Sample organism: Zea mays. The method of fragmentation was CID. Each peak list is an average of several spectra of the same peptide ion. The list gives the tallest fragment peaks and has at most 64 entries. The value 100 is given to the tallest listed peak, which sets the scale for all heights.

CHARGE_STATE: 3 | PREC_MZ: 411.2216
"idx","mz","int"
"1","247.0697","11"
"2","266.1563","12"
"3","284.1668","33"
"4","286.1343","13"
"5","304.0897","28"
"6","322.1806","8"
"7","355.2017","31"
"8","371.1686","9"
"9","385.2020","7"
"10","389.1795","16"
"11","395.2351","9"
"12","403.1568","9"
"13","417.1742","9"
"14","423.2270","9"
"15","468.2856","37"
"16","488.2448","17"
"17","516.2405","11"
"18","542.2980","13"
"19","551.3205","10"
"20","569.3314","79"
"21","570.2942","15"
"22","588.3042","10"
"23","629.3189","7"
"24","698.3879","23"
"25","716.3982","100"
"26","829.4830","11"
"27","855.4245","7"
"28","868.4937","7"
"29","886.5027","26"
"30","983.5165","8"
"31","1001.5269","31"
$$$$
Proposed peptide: VMDGLFTLAHK
Confidence in the match: near certain, 99%
Alternatives: none
Modifications: none
Calculated mass: 1230.6431 Da
Intensity explained: 85%
Order not shown by the fragments: V1-M2, H10-K11
Peak annotations:
284.1668 y2
355.2017 y3
468.2856 y4
569.3314 y5
716.3982 y6
829.4830 y7
886.5027 y8
1001.5269 y9
403.1568 b4
516.2405 b5
266.1563 y2-H2O
551.3205 y5-H2O
698.3879 y6-H2O
868.4937 y8-H2O
983.5165 y9-H2O
488.2448 a5
247.0697 MD internal
286.1343 DGL internal
304.0897 MDG internal
322.1806 LAH internal
417.1742 MDGL internal
423.2270 TLAH internal